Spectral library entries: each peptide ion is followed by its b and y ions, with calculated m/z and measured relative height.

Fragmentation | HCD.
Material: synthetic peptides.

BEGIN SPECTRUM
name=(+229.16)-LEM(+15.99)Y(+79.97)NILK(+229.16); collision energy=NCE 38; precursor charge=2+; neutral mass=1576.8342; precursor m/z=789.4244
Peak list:
(343.254 64) [b1]
(376.276 100) [y1]
(472.297 59) [b2]
(489.360 46) [y2]
(602.444 14) [y3]
(619.332 4) [b3]
(716.487 15) [y4]
(959.516 14) [y5]
(976.405 7) [b5]
(1089.489 7) [b6]
(1202.573 7) [b7]
END SPECTRUM

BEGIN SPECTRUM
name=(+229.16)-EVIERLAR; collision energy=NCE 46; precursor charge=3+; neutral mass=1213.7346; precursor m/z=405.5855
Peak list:
(175.119 51) [y1]
(246.156 16) [y2]
(258.174 6) [y4(2+)]
(359.213 100) [b1]
(379.238 2) [y6(2+)]
(428.758 6) [b5(2+)]
(458.281 45) [b2]
(571.365 8) [b3]
END SPECTRUM

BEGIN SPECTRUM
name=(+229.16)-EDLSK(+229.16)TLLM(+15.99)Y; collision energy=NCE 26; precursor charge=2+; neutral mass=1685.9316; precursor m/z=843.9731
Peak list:
(329.117 10) [y2]
(359.213 9) [b1]
(442.201 5) [y3]
(474.240 33) [b2]
(516.310 11) [b5(2+)]
(555.285 2) [y4]
(566.834 15) [b6(2+)]
(587.324 8) [b3]
(623.376 43) [b7(2+)]
(656.332 2) [y5]
(674.356 5) [b4]
(679.918 100) [b8(2+)]
(753.436 61) [b9(2+)]
(1013.590 2) [y6]
(1031.614 4) [b5]
(1100.622 4) [y7]
(1132.661 3) [b6]
(1213.706 10) [y8]
(1245.745 6) [b7]
(1328.733 5) [y9]
(1358.830 6) [b8]
END SPECTRUM

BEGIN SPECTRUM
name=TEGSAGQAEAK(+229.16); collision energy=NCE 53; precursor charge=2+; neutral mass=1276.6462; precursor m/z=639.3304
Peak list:
(231.098 100) [b2]
(288.119 29) [b3]
(375.151 2) [b4]
(376.276 91) [y1]
(447.313 98) [y2]
(576.355 36) [y3]
(647.393 31) [y4]
(775.451 2) [y5]
(832.473 4) [y6]
END SPECTRUM

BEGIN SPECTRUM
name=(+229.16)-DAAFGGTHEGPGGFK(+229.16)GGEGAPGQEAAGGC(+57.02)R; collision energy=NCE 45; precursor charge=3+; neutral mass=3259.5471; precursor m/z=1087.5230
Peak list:
(175.119 27) [y1]
(296.137 3) [y6(2+)]
(335.150 9) [y2]
(345.197 100) [b1]
(392.171 7) [y3]
(416.234 87) [b2]
(449.193 19) [y4]
(487.271 97) [b3]
(520.230 15) [y5]
(558.270 6) [b9(2+)]
(586.780 7) [b10(2+)]
(591.267 45) [y6]
(634.340 39) [b4]
(691.361 31) [b5]
(748.383 49) [b6]
(848.368 3) [y8]
(849.430 41) [b7]
(865.926 3) [y16(2+)]
(905.389 11) [y9]
(986.489 16) [b8]
(1002.442 52) [y10]
(1045.008 3) [y20(2+)]
(1073.479 17) [y11]
(1115.532 11) [b9]
(1130.501 35) [y12]
(1172.553 6) [b10]
(1259.543 5) [y13]
(1316.565 9) [y14]
(1373.586 18) [y15]
END SPECTRUM

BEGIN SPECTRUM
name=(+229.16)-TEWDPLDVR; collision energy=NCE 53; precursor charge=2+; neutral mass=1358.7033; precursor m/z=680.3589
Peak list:
(175.119 68) [y1]
(274.187 100) [y2]
(331.218 14) [b1]
(389.214 1) [y3]
(460.260 15) [b2]
(599.351 6) [y5]
(646.340 2) [b3]
(761.367 9) [b4]
END SPECTRUM

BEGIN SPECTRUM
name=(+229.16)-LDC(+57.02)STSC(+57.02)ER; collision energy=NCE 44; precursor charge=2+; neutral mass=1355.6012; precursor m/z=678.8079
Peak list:
(175.119 100) [y1]
(304.162 10) [y2]
(343.254 33) [b1]
(464.192 8) [y3]
(618.312 27) [b3]
(652.272 10) [y5]
(705.344 25) [b4]
(739.304 15) [y6]
(806.392 16) [b5]
(893.424 10) [b6]
(1014.362 17) [y8]
END SPECTRUM

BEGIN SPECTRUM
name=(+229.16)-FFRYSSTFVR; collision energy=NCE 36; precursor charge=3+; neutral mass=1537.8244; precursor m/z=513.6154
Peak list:
(175.119 100) [y1]
(261.655 1) [y4(2+)]
(274.187 6) [y2]
(340.708 22) [b3(2+)]
(377.239 21) [b1]
(421.256 13) [y3]
(465.755 3) [b5(2+)]
(508.270 7) [y8(2+)]
(522.303 19) [y4]
(524.307 18) [b2]
(559.795 34) [b7(2+)]
(581.804 9) [y9(2+)]
(609.336 28) [y5]
(633.329 44) [b8(2+)]
(682.864 19) [b9(2+)]
(696.367 34) [y6]
(859.431 26) [y7]
(1118.583 6) [b7]
(1265.652 6) [b8]
END SPECTRUM

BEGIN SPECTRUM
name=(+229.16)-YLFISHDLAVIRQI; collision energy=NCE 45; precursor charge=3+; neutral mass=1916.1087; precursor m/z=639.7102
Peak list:
(132.102 1) [y1]
(260.160 4) [y2]
(393.234 64) [b1]
(416.262 10) [y3]
(495.784 3) [b6(2+)]
(506.318 100) [b2]
(529.346 8) [y4]
(553.298 21) [b7(2+)]
(609.840 4) [b8(2+)]
(628.414 10) [y5]
(653.386 88) [b3]
(699.451 33) [y6]
(766.470 25) [b4]
(812.535 23) [y7]
(853.502 21) [b5]
(927.562 15) [y8]
(1064.621 3) [y9]
(1151.653 3) [y10]
END SPECTRUM

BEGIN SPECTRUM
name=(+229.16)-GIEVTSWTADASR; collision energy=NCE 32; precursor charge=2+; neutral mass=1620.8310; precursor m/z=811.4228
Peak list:
(175.119 25) [y1]
(262.151 4) [y2]
(287.192 19) [b1]
(333.188 100) [y3]
(400.276 21) [b2]
(448.215 5) [y4]
(519.252 4) [y5]
(529.318 41) [b3]
(620.300 6) [y6]
(628.387 24) [b4]
(729.434 18) [b5]
(806.379 6) [y7]
(816.466 22) [b6]
(893.411 11) [y8]
(994.459 19) [y9]
(1002.546 9) [b7]
(1093.527 18) [y10]
(1103.593 7) [b8]
(1174.631 4) [b9]
(1222.570 18) [y11]
(1289.657 35) [b10]
(1335.654 6) [y12]
(1360.695 4) [b11]
(1447.727 8) [b12]
END SPECTRUM

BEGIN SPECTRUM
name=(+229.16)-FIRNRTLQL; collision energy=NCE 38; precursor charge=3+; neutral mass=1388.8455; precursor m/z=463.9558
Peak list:
(132.102 92) [y1]
(260.160 19) [y2]
(323.716 46) [b3(2+)]
(373.245 8) [y3]
(377.239 77) [b1]
(380.737 19) [b4(2+)]
(450.772 73) [y7(2+)]
(458.788 15) [b5(2+)]
(474.292 8) [y4]
(490.323 35) [b2]
(509.311 15) [b6(2+)]
(565.853 100) [b7(2+)]
(629.883 8) [b8(2+)]
(744.436 15) [y6]
END SPECTRUM

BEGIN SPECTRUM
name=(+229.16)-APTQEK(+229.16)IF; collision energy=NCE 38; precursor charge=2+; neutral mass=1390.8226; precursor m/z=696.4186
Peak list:
(301.207 100) [b1]
(398.260 3) [b2]
(499.308 5) [b3]
(546.319 2) [y7(2+)]
(557.337 27) [b6(2+)]
(613.879 10) [b7(2+)]
(627.366 7) [b4]
(636.428 18) [y3]
(756.409 11) [b5]
(765.471 9) [y4]
(893.529 6) [y5]
(994.577 5) [y6]
(1091.630 36) [y7]
END SPECTRUM